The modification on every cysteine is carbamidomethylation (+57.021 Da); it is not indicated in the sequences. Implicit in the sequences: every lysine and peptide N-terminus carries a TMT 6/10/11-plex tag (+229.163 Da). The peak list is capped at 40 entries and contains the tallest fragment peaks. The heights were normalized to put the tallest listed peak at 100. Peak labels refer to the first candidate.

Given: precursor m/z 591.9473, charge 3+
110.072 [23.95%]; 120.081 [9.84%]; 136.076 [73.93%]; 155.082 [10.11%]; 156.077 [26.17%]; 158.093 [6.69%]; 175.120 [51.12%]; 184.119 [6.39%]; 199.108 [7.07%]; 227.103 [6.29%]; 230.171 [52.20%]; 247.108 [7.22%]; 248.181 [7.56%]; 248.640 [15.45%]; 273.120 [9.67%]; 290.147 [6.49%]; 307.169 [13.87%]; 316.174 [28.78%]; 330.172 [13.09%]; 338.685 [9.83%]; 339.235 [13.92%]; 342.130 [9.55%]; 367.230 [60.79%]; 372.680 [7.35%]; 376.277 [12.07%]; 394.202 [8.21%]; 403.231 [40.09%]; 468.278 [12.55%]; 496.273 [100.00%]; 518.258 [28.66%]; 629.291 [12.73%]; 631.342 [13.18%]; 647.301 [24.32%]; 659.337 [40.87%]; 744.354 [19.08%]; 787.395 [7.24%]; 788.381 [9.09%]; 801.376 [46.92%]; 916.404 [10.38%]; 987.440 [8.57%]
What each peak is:
- y1, 175.120
- y2, 290.147
- y3, 403.231
- y4, 518.258
- y5, 647.301
- y6, 744.354
- y6 2+, 372.680
- y7, 801.376
- y8, 916.404
- y9, 987.440
- b1, 367.230
- b1 2+, 184.119
- b2, 496.273
- b2 2+, 248.640
- b3, 659.337
- b3 2+, 330.172
- b4, 787.395
- b4 2+, 394.202
- y1-NH3, 158.093
- y2-NH3, 273.120
- y5-H2O, 629.291
- a1, 339.235
- a2, 468.278
- a3, 631.342
- GP internal, 155.082
- PE-CO internal, 199.108
- PE internal, 227.103
- PED internal, 342.130
- imm. H, 110.072
- imm. Y, 136.076
- cleaved tag, 230.171
Interpretation: HEYQAN[Deamidated]GPEDLN[Deamidated]R
Estimated probability: 99%
Molecular formula: C72[13C]4H113N20[15N]O28 | Calculated monoisotopic mass: 1772.8168 Da | Precursor mass error: +1.8 ppm | Protein: Destrin (Dstn, Q9R0P5) | Species: Mus musculus | Precursor neutral mass: 1772.820 Da

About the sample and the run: The sample was prepared from Mus musculus. Experimental condition: strain: C57BL/6J; material: pancreatic islets.